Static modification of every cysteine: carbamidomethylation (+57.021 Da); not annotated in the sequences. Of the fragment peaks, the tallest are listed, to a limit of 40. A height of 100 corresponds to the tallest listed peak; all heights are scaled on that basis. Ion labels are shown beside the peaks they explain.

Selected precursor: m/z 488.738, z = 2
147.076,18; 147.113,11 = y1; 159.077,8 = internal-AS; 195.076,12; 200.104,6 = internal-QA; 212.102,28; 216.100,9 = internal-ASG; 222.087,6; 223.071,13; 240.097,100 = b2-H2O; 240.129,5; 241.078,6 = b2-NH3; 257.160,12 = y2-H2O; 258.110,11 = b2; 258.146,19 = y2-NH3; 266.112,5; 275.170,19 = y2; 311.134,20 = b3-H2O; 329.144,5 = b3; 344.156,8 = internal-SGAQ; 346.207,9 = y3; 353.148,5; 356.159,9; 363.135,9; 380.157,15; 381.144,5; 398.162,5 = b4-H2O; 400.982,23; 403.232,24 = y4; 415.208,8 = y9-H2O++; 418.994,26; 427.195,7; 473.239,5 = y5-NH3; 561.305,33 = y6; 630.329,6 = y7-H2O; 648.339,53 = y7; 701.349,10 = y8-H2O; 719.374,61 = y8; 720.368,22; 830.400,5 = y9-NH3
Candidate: EQASASGAQK
Conf.: 0.99
Molecular formula: C38H65N13O17
Monoisotopic mass: 975.4621 Da
Matched intensity: 69%
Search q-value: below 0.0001
Source protein: Semenogelin-2 (SEMG2, Q02383)
Organism: Homo sapiens
Observed mass: 975.461 Da
Residues the ladder does not order: E1-Q2, A5-S6

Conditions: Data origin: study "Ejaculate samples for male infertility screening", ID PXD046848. The sample analysed here came from Homo sapiens. Conditions of this sample: material: spermatozoa; clinical group: healthy normozoospermic fertile. Digestion of the proteins employed trypsin. Spectra were acquired on Q Exactive HF.